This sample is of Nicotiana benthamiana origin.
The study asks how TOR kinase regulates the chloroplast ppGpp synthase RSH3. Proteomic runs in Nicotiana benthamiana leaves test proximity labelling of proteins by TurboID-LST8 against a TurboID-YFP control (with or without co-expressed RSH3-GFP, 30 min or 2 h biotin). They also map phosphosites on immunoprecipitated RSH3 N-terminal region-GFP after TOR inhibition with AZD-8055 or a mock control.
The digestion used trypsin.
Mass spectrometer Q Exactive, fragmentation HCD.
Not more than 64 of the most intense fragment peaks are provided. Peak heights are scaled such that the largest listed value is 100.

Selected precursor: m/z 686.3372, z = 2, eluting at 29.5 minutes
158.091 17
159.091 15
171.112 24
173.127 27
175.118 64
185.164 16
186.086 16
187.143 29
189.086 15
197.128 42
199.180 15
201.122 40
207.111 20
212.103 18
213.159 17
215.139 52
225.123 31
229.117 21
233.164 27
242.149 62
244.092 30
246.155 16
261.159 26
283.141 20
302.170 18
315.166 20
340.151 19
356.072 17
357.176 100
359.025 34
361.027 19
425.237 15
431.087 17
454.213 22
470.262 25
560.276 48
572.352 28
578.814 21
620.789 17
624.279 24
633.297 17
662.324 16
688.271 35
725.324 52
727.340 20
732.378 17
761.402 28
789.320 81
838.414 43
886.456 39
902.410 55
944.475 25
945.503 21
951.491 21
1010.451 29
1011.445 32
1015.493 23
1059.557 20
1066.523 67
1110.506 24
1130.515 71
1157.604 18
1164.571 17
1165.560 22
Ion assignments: 454.213 y3 +C[Carbamidomethyl]FK | 688.271 y5 +SM[Oxidation] | 789.320 y6 +T | 902.410 y7 +L | 1015.493 y8 +L | 1130.515 y9 +D | 242.149 b2 +LQ | 357.176 b3 +D | 470.262 b4 +L | 624.279 y5-CH4SO | 725.324 y6-CH4SO | 838.414 y7-CH4SO | 951.491 y8-CH4SO | 1066.523 y9-CH4SO | 620.789 y10-H2O 2+ | 225.123 b2-NH3 | 340.151 b3-NH3 | 302.170 int LTS
Leading candidate: LQDLLTSM[Oxidation]C[Carbamidomethyl]FK
Match probability: 99%
Mods: oxidation on M8 and carbamidomethylation on C9
Calculated monoisotopic mass: 1370.6574 Da
Precursor mass error: +1.8 ppm
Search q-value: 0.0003
Residues the ladder does not order: L1-Q2, S7-M8, C9-K11